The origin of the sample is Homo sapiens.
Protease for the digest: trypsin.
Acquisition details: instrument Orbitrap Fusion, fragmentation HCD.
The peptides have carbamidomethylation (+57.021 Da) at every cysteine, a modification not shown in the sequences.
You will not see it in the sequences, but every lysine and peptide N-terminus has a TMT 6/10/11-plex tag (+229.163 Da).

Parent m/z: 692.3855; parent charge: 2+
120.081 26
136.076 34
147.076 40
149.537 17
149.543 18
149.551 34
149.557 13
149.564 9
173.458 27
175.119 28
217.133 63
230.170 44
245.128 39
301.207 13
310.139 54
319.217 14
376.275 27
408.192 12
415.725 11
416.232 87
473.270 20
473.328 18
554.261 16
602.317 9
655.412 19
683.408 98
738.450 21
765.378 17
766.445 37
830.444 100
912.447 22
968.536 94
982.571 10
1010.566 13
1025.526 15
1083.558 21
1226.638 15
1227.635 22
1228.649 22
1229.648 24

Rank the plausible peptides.
AN(+0.98)WYFLLAR (firm)

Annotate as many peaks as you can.
120.081 [imm(F)] | 136.076 [imm(Y)] | 175.119 [y1] | 230.170 [whole tag] | 301.207 [b1] | 416.232 [b2] | 602.317 [b3] | 765.378 [b4] | 912.447 [b5] | 968.536 [y7] | 1025.526 [b6] | 1083.558 [y8]

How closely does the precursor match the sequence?
m/z calculated: 692.3848. Resulting error: +1.1 ppm.

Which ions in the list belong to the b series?
b1, b2, b3, b4, b5 and b6.

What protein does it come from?
Medium-chain specific acyl-CoA dehydrogenase, mitochondrial (ACADM, P11310), residues 198 to 206.